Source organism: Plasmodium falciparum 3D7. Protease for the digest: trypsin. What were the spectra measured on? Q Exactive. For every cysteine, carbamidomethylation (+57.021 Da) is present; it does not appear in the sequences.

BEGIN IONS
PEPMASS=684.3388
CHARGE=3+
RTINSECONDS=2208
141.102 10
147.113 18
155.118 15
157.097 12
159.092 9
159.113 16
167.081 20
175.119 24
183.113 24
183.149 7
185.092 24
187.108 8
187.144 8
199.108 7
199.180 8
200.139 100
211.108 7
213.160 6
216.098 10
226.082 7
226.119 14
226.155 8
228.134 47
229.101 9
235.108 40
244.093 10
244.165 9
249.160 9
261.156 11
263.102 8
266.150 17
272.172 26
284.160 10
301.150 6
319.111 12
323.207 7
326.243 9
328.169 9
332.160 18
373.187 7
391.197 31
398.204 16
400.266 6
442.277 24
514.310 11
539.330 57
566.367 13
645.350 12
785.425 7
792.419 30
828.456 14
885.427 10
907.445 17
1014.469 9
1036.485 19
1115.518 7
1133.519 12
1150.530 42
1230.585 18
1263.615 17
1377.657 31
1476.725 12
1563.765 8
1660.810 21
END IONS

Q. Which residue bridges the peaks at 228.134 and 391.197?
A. The residue mass of tyrosine (Y) is 163.063, which matches the gap of 163.063.

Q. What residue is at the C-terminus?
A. Arginine (R)

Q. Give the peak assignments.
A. 157.097 [internal PS-CO]; 159.113 [internal SV-CO]; 167.081 [internal PS-H2O]; 175.119 [y1]; 185.092 [internal PS]; 187.108 [internal SV]; 200.139 [a2]; 211.108 [b2-NH3]; 216.098 [internal NE-CO]; 226.082 [internal NE-H2O]; 226.155 [internal KP]; 228.134 [b2]; 235.108 [internal DF-CO]; 244.093 [internal NE]; 263.102 [internal DF]; 266.150 [internal PSV-H2O]; 272.172 [y2]; 284.160 [internal PSV]; 301.150 [internal SVN]; 373.187 [b3-H2O]; 391.197 [b3]; 398.204 [internal PSVN]; 400.266 [y3]; 514.310 [y4]; 645.350 [y5]; 792.419 [y6]; 907.445 [y7]; 1036.485 [y8]; 1150.530 [y9]; 1263.615 [y10]; 1377.657 [y11]; 1476.725 [y12]; 1563.765 [y13]; 1660.810 [y14]

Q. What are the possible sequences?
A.
1. NLYPSVNLNEDFMNKPR - near certain, 99%

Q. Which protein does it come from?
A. BRIX domain, putative (PF3D7_0819100, Q8IB26), residues 184 to 200.

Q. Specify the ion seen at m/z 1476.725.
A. The identity of the m/z 1476.725 peak is y12: the last 12 residues (VNLNEDFMNKPR), charge 1+.